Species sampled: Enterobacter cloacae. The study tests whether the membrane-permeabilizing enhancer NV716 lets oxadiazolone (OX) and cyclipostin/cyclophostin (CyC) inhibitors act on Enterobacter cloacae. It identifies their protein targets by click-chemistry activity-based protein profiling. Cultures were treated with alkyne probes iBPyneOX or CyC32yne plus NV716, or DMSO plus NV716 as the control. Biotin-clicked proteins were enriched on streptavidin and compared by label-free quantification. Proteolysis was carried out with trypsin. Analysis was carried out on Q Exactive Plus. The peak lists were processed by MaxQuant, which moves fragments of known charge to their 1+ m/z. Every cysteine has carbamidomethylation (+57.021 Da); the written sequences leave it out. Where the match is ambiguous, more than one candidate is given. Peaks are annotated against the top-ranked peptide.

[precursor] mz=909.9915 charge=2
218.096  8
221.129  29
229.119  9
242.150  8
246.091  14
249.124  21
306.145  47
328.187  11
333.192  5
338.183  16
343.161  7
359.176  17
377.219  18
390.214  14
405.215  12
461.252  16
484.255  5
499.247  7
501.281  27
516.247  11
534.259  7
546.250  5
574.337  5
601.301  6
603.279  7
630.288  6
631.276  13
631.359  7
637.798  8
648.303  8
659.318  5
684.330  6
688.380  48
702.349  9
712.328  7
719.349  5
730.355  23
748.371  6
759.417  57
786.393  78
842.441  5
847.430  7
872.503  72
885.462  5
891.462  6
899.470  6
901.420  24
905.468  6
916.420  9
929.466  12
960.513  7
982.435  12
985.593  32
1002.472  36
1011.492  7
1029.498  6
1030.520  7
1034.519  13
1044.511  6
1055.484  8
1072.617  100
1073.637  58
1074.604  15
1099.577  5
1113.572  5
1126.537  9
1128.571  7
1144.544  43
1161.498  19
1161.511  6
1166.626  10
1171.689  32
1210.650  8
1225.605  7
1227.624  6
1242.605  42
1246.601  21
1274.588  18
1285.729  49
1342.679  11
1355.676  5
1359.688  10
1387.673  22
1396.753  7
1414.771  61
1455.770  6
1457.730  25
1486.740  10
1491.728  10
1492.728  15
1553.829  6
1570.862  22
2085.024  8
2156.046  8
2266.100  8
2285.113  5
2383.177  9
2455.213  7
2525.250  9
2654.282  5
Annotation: y2 +WK = 333.192 | y3 +G = 390.214 | y4 +A = 461.252 | y5 +L = 574.337 | y6 +G = 631.359 | y7 +G = 688.380 | y8 +A = 759.417 | y9 +L = 872.503 | y10 +I = 985.593 | y11 +S = 1072.617 | y12 +V = 1171.689 | y13 +N = 1285.729 | y14 +E = 1414.771 | y16 +GV = 1570.862 | b2 +TF = 249.124 | b3 +G = 306.145 | b4 +V = 405.215 | b5 +E = 534.259 | b6 +N = 648.303 | y14-H2O = 1396.753 | y16-NH3 = 1553.829 | b5-H2O = 516.247 | b6-H2O = 630.288 | b6-NH3 = 631.276 | b9-H2O = 929.466 | a2 = 221.129 | a4 = 377.219 | internal VE = 229.119 | internal LAG = 242.150 | internal VEN = 343.161 | y11 M+1 = 1073.637
Leading candidate: TFGVENVSILAGGLAGWK (99%)
Elemental formula: C84H131N21O24
Theoretical neutral mass: 1817.9676 Da
Explained intensity: 49%
Bonds covered: 15 of 17
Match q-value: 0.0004
Precursor neutral mass: 1817.968 Da
Stretches of unproven order: T1-F2, W17-K18